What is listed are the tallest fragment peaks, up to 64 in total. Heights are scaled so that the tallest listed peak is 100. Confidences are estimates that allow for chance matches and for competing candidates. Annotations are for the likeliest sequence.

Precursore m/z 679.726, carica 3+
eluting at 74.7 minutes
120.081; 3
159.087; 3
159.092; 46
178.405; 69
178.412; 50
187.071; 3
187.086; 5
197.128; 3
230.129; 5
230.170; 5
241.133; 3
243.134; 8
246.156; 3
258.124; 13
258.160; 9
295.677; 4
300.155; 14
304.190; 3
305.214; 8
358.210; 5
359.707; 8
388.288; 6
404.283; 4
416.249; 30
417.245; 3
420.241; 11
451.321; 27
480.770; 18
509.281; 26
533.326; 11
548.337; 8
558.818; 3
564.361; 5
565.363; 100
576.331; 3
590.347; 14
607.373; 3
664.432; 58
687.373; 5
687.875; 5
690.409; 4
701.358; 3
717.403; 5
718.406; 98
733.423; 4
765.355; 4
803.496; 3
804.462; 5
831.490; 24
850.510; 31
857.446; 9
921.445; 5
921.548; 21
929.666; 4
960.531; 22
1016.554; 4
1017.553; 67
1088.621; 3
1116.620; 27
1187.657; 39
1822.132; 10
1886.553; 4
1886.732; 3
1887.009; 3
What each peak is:
y1: 451.321
y2: 565.363
y3: 664.432
y4: 850.510
y5: 921.548
b1: 420.241
b2: 533.326
b3: 590.347
b4: 718.406
b5: 831.490
b6: 960.531
b7: 1017.553
b8: 1116.620
b9: 1187.657
y2-NH3: 548.337
y4-NH3(2+): 417.245
a4: 690.409
a5: 803.496
a8: 1088.621
int(EG): 187.071
int(AW-CO): 230.129
int(LE): 243.134
int(AW): 258.124
int(LEG): 300.155
Imm-W: 159.092
intact tag: 305.214
Sequence: [+304.2071]-DLGQLEGVAWVNK[+304.2071]
Assignment confidence: confident, 99%
Modified residues: a TMTpro tag on the N-terminus and a TMTpro tag on K13
Calculated mass: 2036.1552 Da
Explained intensity: 66%
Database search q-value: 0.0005
Measured neutral mass: 2036.156 Da
Specificity: one end was not made by the enzyme

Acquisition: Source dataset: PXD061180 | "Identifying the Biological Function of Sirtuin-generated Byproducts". Sample from Homo sapiens. Conditions of this sample: strain: HCT116; material: cell lysate; extract: soluble fraction after 48-58 °C heat gradient; multiplexed treatments: water control, O-acetyl-ADP-ribose, ADP-ribose, nicotinamide, NAD, AMP (1 mM each). Enzyme used for proteolysis: trypsin. Fragmentation by HCD; spectra measured on Orbitrap Fusion Lumos.